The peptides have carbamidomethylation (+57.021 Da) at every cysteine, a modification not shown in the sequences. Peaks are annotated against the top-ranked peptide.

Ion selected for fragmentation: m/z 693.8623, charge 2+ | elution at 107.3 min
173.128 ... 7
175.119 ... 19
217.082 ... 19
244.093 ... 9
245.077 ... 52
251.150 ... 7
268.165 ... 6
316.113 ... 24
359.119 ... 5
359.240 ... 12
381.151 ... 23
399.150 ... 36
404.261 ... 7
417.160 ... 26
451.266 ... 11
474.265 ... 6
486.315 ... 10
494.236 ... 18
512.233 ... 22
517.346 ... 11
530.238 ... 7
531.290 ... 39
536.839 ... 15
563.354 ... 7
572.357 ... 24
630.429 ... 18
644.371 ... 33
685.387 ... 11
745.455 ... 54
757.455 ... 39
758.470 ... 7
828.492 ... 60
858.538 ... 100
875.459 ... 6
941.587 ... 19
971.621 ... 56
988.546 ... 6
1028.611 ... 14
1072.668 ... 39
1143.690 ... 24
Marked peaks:
y1: 175.119
y3: 359.240
y4: 474.265
y5: 531.290
y6: 644.371
y7: 757.455
y8: 828.492
y9: 941.587
y10: 1028.611
b3: 244.093
b4: 359.119
Leading candidate: GDADSLALLGDALR
Chance of being right: 99%
Molecular formula: C58H99N17O22
Mass error: -3.6 ppm
Explained intensity: 28%
Backbone bonds with an ion: 10 of 13
Neutral mass: 1385.710 Da
Order not fixed by the main ion series: G1-A3, A12-L13

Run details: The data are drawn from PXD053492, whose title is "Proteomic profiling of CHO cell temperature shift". Biological source: Cricetulus griseus. The study asks how lowering culture temperature changes the proteome of a monoclonal antibody-producing CHO-K1 cell line. Shake-flask cultures were grown at 37 °C, and after 48 h some flasks were shifted to 31 °C while the others stayed at 37 °C. Cells were sampled for label-free LC-MS/MS proteomics. Sample conditions: strain: CHO-K1 (monoclonal antibody producing); material: cells; medium: SFM-II; treatment: temperature shift to 31 °C. enzyme=trypsin. Spectra from Orbitrap Eclipse, fragmentation method HCD.